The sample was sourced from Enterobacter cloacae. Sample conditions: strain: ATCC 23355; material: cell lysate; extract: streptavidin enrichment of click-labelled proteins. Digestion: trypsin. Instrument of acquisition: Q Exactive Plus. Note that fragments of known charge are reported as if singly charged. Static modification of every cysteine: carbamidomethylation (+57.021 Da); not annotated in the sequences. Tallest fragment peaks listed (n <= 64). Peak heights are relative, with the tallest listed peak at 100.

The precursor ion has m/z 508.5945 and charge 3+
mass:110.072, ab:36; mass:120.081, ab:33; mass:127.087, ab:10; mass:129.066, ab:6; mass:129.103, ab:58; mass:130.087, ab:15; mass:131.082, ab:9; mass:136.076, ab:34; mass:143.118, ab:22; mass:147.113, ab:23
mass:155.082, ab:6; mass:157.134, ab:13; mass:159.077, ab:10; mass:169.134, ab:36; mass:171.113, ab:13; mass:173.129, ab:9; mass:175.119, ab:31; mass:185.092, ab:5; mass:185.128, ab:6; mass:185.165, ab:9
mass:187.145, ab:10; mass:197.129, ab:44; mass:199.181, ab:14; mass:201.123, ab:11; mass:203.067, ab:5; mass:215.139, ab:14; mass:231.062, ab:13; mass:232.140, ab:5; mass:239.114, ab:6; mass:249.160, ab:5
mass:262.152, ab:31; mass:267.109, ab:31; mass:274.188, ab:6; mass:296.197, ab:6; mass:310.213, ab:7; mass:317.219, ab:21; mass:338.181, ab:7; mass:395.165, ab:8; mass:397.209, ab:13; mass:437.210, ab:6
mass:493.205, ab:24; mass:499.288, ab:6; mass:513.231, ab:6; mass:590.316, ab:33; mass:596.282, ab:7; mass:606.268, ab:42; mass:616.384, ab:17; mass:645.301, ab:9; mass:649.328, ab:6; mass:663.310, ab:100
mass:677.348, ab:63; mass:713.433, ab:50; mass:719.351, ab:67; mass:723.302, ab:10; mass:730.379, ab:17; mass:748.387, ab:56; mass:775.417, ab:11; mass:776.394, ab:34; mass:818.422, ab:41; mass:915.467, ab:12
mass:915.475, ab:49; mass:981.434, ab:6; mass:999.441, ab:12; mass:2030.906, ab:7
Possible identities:
1) HEPELGLASGTDGLK [99%]
Molecular formula: C65H106N18O24
Mass error: -0.7 ppm
Intensity explained: 40%
Bonds covered: 8 of 14
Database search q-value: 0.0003
Order not fixed by the main ion series: H1-E2, P3-E4, L5-G6, G10-D12, G13-L14
Assigned peaks:
663.310: b6+
677.348: y7+
129.103: y1-H2O+
748.387: y8+
110.072: imm H
776.394: b7+
590.316: y6+
267.109: b2+
493.205: b4+
147.113: y1+
317.219: y3+
730.379: y8-H2O+
130.087: y1-NH3+
397.209: internal PELG
645.301: b6-H2O+
239.114: a2+